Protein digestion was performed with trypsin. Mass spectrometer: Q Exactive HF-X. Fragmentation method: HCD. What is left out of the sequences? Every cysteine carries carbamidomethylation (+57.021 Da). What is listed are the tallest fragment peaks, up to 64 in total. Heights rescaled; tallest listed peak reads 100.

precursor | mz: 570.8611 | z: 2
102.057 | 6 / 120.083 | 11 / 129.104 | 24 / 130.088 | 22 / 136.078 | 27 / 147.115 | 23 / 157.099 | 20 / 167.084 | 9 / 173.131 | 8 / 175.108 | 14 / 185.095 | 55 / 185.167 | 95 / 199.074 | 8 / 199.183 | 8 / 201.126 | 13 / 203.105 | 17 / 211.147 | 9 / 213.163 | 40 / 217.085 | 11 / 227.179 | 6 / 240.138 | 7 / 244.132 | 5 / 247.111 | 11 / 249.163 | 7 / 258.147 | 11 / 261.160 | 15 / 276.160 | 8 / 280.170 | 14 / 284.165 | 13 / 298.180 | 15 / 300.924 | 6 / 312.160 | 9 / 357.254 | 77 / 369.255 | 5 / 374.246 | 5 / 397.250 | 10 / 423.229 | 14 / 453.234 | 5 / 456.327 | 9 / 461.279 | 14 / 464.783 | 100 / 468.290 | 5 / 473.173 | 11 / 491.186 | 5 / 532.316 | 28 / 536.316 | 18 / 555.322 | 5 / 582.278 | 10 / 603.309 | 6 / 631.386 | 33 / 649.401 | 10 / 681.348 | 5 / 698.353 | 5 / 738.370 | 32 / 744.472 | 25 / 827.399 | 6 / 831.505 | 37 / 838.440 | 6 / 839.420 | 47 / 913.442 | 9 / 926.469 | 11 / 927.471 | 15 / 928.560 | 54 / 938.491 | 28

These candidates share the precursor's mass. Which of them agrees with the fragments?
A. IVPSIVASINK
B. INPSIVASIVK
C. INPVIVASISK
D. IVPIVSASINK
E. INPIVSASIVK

Which one? A, IVPSIVASINK. Tally of matched b and y ions: 12 for A, 1 for B, 1 for C, 9 for D and 1 for E.

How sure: 99%
Fragment matches: 129.104 y1-H2O, 130.088 y1-NH3, 147.115 y1, 157.099 internal PS-CO, 167.084 internal PS-H2O, 173.131 internal SI-CO, 185.095 internal PS, 185.167 a2, 201.126 internal SI, 213.163 b2, 244.132 y2-NH3, 258.147 y5-NH3++, 261.160 y2, 280.170 internal PSI-H2O, 284.165 internal VPS, 298.180 internal PSI, 369.255 a4, 374.246 y3, 397.250 b4, 461.279 y4, 464.783 y9++, 468.290 internal PSIVA, 532.316 y5, 555.322 internal PSIVAS, 631.386 y6, 744.472 y7, 831.505 y8, 928.560 y9